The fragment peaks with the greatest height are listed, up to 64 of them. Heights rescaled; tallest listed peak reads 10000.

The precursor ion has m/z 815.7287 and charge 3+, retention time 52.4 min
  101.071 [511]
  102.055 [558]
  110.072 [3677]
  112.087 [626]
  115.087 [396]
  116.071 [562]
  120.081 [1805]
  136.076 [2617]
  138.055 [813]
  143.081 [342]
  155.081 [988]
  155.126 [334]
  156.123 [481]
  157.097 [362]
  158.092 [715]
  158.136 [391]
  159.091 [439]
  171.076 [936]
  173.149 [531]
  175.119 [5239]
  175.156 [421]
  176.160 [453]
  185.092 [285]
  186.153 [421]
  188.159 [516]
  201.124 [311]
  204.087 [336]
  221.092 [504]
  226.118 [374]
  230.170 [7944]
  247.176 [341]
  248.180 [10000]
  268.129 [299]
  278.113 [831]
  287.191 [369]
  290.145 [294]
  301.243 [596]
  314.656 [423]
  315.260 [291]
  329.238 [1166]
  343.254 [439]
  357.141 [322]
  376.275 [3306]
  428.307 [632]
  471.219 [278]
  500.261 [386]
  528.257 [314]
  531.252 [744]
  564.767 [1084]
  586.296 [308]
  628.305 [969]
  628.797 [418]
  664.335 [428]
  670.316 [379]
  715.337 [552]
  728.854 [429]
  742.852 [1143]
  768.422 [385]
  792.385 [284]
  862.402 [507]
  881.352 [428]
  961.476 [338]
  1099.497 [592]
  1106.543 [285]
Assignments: 175.119 y1 +R, 290.145 y2 +D, 531.252 y5 +PGS, 628.305 y6 +P, 314.656 y6 2+, 715.337 y7 +S, 862.402 y8 +F, 961.476 y9 +V, 564.767 b8 2+, 628.797 b9 2+ +Q, 742.852 b11 2+ +VE, 792.385 b12 2+ +V, 158.092 y1-NH3, 586.296 y11-H2O 2+, 357.141 internal PGSD, 101.071 imm Q, 102.055 imm E, 110.072 imm H, 112.087 imm R-NH3, 120.081 imm F, 136.076 imm Y, 230.170 tag ion
Proposed peptide: [TMT6plex]-YGGLHFSDQVEVFSPPGSDR with a sodium ion in place of a proton (+21.982 Da); the site is not settled (40%); alternatively something unlisted (60%)

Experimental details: The analysed material came from Homo sapiens. Sample conditions: run type: fraction series; material: corneal stroma tissue (surgical lenticule); clinical group: myopia; tmt channels: low myopia (3 pools) and high myopia (3 pools); fraction: fraction 8. The peptides result from digestion with trypsin. Acquired on Q Exactive with HCD.